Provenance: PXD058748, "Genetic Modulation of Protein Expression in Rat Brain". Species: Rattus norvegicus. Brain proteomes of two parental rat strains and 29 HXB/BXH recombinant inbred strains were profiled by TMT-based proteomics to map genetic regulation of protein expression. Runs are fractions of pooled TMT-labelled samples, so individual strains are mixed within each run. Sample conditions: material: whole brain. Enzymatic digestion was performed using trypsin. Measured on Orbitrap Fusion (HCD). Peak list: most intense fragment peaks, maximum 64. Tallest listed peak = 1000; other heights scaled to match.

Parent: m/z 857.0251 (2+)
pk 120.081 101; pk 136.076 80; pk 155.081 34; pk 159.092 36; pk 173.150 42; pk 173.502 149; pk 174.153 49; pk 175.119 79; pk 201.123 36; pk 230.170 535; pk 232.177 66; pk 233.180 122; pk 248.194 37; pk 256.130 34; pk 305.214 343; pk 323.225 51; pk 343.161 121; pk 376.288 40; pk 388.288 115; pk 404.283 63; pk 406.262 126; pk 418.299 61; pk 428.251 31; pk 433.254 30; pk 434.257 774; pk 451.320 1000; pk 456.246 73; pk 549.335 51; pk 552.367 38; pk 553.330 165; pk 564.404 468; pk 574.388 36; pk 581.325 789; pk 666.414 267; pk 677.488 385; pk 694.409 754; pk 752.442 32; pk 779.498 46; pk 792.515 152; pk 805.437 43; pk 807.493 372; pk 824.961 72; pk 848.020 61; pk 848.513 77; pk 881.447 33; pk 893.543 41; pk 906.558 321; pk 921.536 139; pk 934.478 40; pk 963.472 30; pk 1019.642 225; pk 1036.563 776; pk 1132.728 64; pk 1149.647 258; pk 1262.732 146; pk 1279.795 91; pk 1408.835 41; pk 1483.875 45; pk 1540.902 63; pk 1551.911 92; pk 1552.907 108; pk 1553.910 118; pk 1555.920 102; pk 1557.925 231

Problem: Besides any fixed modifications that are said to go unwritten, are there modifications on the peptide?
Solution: Yes (a TMTpro tag on the N-terminus and a TMTpro tag on K9).

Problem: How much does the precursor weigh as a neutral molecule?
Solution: 1712.036 Da. Working: subtract the proton mass 1.00728 from the m/z, then multiply by 2.

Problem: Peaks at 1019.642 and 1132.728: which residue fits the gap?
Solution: That is a gap of 113.086, so it matches leucine or isoleucine (L/I) (residue mass 113.084).

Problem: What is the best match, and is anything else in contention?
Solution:
* [TMTpro]-EFIINDILK[TMTpro] | 99%

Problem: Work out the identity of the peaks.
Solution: 451.320 = y1, 564.404 = y2, 677.488 = y3, 792.515 = y4, 906.558 = y5, 1019.642 = y6, 1132.728 = y7, 1279.795 = y8, 434.257 = b1, 581.325 = b2, 694.409 = b3, 807.493 = b4, 921.536 = b5, 1036.563 = b6, 1149.647 = b7, 1262.732 = b8, 406.262 = a1, 553.330 = a2, 666.414 = a3, 779.498 = a4, 893.543 = a5, 848.020 = precursor-H2O^2+, 848.513 = precursor-NH3^2+, 343.161 = int. IND, 456.246 = int. IIND, 120.081 = imm F, 305.214 = intact tag

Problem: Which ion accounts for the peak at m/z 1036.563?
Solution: The peak at m/z 1036.563 is assigned to b6, which represents the first 6 residues (EFIIND), charge 1+.